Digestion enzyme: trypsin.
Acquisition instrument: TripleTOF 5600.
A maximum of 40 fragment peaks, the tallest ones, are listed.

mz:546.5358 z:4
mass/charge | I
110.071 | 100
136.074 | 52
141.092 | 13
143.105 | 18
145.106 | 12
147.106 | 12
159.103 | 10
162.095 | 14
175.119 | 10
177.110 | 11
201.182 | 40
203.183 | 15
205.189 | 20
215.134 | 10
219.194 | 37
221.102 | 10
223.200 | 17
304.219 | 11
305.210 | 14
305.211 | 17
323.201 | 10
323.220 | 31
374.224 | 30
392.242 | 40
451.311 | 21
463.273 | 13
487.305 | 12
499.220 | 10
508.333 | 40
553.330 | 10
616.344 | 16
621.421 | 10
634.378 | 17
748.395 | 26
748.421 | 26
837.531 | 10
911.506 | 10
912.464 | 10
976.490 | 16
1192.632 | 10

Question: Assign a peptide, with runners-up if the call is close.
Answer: [iTRAQ8plex]-SLENYHFVDEHGK[iTRAQ8plex] 99%

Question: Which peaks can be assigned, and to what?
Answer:
ion	m/z
immonium H	110.071
immonium Y	136.074
whole tag	305.211
y3(2+)	323.201
b1	392.242
y1	451.311
y2	508.333
b3	634.378
b4	748.421